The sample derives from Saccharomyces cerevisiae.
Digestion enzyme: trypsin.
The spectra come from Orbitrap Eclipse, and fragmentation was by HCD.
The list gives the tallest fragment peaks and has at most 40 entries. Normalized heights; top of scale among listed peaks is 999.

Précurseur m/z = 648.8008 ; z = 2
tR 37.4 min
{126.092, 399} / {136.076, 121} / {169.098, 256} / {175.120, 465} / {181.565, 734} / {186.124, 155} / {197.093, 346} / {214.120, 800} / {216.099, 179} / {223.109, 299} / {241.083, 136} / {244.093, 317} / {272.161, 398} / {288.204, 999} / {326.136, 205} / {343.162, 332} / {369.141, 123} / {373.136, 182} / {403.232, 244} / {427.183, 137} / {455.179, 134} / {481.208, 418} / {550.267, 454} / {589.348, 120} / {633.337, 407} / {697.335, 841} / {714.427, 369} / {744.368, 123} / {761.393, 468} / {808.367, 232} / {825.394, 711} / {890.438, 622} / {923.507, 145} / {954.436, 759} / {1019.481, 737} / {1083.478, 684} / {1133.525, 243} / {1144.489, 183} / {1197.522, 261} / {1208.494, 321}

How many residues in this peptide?
It has 10 residues.

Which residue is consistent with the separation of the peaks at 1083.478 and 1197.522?
Difference 114.044, in line with asparagine (N) (residue mass 114.043).

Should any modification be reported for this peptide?
Yes, as follows: oxidation on M7.

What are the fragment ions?
  175.12 y1
  186.12 a2
  197.09 b2-NH3
  214.12 b2
  216.10 int(NE-CO)
  244.09 int(NE)
  288.20 y2
  326.14 b3-NH3
  343.16 b3
  373.14 int(NEE)
  403.23 y3
  455.18 b4-NH3
  550.27 y4
  633.34 y5-CH4SO
  697.34 y5
  761.39 y6-CH4SO
  808.37 y6-NH3
  825.39 y6
  890.44 y7-CH4SO
  954.44 y7
  1019.48 y8-CH4SO
  1083.48 y8
  1133.53 y9-CH4SO
  1197.52 y9

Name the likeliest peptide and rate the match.
VNEEQFM(ox)DLR
P(correct): 99%

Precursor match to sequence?
Calculation gives m/z 648.7981, hence an error of +4.2 ppm.